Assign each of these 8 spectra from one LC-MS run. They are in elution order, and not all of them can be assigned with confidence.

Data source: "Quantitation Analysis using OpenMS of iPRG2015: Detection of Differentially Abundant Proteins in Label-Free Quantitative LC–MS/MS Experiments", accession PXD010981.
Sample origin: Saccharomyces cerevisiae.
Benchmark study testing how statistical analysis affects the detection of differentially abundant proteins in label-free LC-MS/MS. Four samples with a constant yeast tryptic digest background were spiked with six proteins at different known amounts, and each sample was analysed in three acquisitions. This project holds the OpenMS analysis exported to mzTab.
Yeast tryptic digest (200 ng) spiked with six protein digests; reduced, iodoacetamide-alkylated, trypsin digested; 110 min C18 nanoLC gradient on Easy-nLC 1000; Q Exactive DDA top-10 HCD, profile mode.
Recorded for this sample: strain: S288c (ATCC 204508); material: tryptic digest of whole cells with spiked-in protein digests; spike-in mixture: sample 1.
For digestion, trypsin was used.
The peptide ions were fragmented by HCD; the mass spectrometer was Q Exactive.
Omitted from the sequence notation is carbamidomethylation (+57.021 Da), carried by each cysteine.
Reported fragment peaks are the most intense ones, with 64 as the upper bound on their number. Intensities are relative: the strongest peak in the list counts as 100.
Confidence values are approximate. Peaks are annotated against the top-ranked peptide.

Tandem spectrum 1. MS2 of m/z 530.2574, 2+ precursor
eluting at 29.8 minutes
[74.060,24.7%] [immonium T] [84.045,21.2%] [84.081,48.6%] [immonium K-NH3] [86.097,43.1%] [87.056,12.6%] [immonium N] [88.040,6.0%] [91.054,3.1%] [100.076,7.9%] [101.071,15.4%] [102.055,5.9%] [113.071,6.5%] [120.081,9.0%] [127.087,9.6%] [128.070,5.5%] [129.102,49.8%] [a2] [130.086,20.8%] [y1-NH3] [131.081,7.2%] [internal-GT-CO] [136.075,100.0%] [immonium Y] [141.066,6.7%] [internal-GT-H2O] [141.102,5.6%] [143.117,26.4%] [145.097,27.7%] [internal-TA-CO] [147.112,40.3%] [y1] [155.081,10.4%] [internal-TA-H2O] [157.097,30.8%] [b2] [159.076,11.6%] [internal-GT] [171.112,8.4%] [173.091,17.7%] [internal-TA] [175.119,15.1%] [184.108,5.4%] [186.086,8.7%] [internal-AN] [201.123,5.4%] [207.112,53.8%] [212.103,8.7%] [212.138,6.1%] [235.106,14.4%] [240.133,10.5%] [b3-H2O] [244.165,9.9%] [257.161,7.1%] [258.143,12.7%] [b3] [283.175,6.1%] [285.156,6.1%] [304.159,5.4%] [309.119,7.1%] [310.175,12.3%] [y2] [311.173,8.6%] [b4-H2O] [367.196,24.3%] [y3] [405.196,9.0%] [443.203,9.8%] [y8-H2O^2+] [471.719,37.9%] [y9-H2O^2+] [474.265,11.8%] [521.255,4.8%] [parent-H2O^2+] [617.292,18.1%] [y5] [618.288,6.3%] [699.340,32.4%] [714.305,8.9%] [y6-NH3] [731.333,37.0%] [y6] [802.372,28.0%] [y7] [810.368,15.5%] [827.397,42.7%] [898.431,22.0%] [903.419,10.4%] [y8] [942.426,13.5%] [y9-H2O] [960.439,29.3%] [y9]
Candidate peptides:
1) VGTANSYGYK [very strong, 99%]
Precursor error: -2.9 ppm | Cleavages seen: 8 of 9 | Source protein: Cytosolic neutral trehalase (NTH1, P32356) | Location: 133-142 | Precursor neutral mass: 1058.500 Da

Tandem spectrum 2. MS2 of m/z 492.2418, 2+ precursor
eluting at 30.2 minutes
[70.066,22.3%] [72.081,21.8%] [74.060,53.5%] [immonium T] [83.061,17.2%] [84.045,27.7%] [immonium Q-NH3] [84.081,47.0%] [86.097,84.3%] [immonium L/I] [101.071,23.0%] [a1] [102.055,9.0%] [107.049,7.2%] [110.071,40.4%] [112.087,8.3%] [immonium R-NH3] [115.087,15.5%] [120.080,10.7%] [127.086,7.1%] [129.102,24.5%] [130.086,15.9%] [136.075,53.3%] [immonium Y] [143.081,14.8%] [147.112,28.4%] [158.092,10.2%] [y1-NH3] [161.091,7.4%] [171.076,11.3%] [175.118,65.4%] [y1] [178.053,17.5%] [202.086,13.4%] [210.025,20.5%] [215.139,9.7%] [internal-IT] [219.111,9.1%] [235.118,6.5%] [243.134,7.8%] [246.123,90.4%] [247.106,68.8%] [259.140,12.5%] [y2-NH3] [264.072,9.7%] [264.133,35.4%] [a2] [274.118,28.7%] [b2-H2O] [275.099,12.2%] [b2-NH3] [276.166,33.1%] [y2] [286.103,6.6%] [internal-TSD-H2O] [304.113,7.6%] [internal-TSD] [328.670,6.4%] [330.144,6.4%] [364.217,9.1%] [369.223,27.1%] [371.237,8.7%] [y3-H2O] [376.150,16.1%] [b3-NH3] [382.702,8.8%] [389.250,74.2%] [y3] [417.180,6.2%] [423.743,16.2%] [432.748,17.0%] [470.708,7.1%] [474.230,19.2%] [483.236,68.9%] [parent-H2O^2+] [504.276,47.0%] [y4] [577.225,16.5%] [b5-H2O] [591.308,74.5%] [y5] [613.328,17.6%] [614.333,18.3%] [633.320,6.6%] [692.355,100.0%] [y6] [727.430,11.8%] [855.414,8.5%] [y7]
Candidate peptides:
1) QYTSDITR [very strong, 99%]
Precursor error: -3.0 ppm | Cleavages seen: 7 of 7 | Source protein: Uncharacterized peptidase YFR006W (YFR006W, P43590) | Location: 323-330 | Precursor neutral mass: 982.469 Da

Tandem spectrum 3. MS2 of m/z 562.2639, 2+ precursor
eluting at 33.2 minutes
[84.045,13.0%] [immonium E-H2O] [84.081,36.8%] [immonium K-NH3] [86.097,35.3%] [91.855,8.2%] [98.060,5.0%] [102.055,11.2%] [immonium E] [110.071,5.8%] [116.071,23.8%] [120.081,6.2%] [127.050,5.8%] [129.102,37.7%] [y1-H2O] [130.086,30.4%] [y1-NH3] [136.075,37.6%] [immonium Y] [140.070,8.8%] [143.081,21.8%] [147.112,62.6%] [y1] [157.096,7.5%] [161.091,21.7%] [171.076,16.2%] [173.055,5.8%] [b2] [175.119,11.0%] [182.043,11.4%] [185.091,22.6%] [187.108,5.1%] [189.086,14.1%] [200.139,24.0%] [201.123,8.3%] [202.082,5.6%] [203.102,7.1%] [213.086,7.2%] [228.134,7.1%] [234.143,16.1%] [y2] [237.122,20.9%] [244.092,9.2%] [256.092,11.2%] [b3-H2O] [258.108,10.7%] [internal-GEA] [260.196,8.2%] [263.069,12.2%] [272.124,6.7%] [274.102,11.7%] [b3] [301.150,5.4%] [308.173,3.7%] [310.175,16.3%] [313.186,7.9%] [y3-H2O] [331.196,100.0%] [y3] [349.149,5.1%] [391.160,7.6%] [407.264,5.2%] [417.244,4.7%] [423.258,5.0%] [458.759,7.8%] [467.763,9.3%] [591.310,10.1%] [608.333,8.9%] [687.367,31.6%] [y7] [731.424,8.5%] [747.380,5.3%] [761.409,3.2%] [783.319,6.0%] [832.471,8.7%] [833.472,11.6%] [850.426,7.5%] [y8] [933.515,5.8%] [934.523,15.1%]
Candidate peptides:
1) GDTYGEAVPSK [very strong, 99%]
Precursor error: -5.4 ppm | Cleavages seen: 6 of 10 | Source protein: Probable family 17 glucosidase SCW10 (SCW10, Q04951) | Location: 333-343 | Precursor neutral mass: 1122.513 Da

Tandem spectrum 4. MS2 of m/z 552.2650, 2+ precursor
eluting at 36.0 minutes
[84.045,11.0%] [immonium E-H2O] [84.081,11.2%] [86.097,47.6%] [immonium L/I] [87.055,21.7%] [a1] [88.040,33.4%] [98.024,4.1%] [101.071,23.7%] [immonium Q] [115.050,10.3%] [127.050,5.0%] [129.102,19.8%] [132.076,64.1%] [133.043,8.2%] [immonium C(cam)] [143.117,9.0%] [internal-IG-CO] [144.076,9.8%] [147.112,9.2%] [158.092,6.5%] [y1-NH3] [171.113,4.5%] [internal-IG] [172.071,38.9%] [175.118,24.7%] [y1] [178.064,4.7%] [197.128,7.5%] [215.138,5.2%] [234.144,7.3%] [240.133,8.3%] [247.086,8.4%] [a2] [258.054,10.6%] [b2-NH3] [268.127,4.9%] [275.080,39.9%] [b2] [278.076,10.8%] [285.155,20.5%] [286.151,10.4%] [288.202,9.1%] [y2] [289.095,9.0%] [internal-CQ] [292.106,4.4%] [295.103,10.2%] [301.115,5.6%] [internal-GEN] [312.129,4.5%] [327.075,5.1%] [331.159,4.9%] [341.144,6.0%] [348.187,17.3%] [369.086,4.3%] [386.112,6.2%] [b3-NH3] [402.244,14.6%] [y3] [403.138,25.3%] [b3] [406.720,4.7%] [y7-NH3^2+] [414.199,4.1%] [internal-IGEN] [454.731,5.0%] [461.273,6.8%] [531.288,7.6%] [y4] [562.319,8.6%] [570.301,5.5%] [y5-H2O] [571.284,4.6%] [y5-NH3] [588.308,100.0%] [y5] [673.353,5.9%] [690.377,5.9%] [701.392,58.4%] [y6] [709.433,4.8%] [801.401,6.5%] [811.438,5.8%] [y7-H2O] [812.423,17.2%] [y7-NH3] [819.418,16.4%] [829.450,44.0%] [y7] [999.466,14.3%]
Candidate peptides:
1) NCQIGENIR [very strong, 99%]
Precursor error: -3.2 ppm | Cleavages seen: 7 of 8 | Source protein: Translation initiation factor eIF2B subunit epsilon (GCD6, P32501) | Location: 365-373 | Precursor neutral mass: 1102.515 Da

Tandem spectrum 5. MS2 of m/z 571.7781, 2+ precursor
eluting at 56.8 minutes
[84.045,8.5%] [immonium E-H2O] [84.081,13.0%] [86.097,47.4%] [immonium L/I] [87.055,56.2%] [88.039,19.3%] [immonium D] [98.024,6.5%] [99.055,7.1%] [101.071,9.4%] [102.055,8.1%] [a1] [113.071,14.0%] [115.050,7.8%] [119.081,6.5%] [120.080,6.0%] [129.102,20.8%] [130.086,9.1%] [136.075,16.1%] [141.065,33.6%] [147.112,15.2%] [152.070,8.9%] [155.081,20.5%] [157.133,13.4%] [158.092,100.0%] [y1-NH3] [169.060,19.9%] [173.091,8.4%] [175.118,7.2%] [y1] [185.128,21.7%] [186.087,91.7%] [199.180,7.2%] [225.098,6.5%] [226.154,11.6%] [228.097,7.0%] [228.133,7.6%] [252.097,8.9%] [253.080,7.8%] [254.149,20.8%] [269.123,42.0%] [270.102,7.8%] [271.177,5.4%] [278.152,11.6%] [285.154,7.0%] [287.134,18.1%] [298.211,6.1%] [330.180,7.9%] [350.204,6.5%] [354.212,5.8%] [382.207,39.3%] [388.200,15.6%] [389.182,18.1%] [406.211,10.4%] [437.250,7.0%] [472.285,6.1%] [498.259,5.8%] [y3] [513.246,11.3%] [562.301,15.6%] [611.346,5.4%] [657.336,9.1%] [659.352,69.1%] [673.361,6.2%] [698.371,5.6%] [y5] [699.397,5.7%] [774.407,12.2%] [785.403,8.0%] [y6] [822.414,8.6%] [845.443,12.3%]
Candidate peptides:
1) EDLSSIHWR [moderate, 70%]
Precursor neutral mass: 1141.542 Da

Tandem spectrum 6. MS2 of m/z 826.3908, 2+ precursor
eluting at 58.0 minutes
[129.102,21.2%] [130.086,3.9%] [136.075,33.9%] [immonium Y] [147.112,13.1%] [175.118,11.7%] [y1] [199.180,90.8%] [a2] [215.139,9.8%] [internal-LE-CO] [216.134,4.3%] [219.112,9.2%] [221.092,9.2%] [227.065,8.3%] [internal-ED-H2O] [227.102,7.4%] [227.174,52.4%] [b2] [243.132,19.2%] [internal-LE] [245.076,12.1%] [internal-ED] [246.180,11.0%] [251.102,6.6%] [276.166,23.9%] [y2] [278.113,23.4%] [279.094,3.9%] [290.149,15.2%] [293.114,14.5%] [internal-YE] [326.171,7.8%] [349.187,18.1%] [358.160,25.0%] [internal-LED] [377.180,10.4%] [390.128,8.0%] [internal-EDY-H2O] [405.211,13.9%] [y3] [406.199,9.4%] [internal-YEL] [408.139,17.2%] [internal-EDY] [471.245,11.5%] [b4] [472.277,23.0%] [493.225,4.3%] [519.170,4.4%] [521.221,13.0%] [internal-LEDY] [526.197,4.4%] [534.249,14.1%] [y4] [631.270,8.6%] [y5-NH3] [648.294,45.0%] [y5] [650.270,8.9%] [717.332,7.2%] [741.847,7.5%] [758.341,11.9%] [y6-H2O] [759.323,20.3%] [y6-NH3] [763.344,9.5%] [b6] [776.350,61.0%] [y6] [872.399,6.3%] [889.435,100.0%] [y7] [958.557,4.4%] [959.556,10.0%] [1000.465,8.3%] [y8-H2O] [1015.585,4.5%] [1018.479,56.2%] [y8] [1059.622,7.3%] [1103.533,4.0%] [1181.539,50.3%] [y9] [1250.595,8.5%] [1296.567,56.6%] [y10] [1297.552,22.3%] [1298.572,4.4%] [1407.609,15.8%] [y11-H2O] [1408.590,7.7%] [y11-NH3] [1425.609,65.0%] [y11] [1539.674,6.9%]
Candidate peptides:
1) ILEDYELQNEETR [very strong, 99%]
Precursor error: -4.0 ppm | Cleavages seen: 11 of 12 | Source protein: Replication factor C subunit 3 (RFC3, P38629) | Location: 284-296 | Precursor neutral mass: 1650.767 Da

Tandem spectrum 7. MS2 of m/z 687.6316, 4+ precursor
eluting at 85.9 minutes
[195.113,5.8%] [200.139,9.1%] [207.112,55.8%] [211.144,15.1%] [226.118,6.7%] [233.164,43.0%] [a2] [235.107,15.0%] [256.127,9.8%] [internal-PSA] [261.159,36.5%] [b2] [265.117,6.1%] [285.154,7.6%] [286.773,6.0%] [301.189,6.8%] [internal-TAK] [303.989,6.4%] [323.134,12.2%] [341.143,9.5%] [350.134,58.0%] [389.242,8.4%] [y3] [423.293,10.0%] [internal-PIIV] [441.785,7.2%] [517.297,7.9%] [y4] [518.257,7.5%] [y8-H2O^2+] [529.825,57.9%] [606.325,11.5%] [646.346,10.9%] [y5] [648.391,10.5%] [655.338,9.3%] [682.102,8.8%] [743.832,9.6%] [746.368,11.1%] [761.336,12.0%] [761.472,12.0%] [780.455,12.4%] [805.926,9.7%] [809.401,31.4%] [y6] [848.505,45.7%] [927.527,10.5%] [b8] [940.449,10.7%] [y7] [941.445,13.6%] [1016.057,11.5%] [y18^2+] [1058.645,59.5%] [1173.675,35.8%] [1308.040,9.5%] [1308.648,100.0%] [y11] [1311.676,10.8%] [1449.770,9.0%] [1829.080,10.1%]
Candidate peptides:
1) IFVDNKPIIVTAKPSALMYEQLEK [strong, 90%]
Precursor error: -0.2 ppm | Cleavages seen: 9 of 23 | Source protein: Uncharacterized protein YOL098C (YOL098C, Q12496) | Location: 443-466 | Precursor neutral mass: 2746.497 Da
Probably co-isolated: TTDPLSISTSLIK, 2+, precursor 688.39. Ions: y6 648.391, y7 761.472, y8 848.505, y10 1058.645, y11 1173.675

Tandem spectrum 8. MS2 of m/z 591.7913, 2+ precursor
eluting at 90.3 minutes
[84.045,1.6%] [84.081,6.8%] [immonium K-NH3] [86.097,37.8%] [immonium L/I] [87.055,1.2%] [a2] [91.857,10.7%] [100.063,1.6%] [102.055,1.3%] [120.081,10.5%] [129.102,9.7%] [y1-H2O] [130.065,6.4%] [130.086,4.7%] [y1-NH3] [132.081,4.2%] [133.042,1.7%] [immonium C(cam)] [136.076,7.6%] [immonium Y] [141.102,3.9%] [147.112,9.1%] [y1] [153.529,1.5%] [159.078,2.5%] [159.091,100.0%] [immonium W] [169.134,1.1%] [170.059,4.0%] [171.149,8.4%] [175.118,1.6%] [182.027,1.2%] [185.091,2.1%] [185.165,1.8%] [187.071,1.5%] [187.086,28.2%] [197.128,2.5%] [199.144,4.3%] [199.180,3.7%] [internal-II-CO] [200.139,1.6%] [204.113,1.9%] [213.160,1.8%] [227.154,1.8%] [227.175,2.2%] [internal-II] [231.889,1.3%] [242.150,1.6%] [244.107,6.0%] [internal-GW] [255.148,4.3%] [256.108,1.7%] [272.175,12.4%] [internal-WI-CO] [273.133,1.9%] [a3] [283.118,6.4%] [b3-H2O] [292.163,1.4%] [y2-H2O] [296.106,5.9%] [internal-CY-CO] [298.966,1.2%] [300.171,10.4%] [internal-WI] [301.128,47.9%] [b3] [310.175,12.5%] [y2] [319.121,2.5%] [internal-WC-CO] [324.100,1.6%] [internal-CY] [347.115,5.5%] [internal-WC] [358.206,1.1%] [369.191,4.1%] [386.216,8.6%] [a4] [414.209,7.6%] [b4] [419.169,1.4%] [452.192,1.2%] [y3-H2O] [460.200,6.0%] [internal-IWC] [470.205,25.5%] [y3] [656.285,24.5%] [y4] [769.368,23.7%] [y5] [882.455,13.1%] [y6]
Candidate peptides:
1) GGWIIWCYK [very strong, 99%]
Precursor error: -1.0 ppm | Cleavages seen: 6 of 8 | Source protein: Glucan 1,3-beta-glucosidase I/II (EXG1, P23776) | Location: 404-412 | Precursor neutral mass: 1181.568 Da